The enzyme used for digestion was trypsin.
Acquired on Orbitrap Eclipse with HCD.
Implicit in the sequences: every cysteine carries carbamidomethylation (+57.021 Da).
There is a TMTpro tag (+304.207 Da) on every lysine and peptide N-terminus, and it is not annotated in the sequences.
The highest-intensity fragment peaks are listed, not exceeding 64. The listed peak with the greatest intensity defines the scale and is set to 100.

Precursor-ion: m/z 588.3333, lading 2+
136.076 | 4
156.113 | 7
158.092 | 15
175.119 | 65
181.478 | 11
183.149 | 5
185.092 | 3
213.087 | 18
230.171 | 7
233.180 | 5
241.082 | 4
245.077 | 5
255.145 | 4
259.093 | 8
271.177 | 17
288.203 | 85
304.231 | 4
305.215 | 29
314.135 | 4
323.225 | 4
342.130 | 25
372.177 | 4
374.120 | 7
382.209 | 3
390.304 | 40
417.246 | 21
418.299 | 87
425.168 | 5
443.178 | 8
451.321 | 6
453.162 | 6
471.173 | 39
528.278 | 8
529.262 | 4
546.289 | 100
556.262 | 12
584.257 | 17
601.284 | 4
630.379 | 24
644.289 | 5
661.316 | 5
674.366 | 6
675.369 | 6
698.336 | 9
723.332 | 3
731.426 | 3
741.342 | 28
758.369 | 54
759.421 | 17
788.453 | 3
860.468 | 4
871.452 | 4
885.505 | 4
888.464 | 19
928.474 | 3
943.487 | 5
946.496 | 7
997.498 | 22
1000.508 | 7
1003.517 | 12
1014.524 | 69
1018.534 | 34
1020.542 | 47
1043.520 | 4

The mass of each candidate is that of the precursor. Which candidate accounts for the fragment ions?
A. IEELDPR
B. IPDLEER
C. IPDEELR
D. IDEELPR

C
Matched fragment ions of the b and y series: 3 for A, 6 for B, 10 for C and 3 for D.

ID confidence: near certain
Ions assigned:
175.119,y1
288.203,y2
417.246,y3
546.289,y4
661.316,y5
758.369,y6
418.299,b1
630.379,b3
759.421,b4
888.464,b5
158.092,y1-NH3
271.177,y2-NH3
528.278,y4-H2O
529.262,y4-NH3
644.289,y5-NH3
741.342,y6-NH3
390.304,a1
731.426,a4
860.468,a5
185.092,int(PD-CO)
213.087,int(PD)
241.082,int(EE-H2O)
245.077,int(DE)
259.093,int(EE)
342.130,int(PDE)
372.177,int(EEL)
374.120,int(DEE)
471.173,int(PDEE)
584.257,int(PDEEL)
305.215,tag ion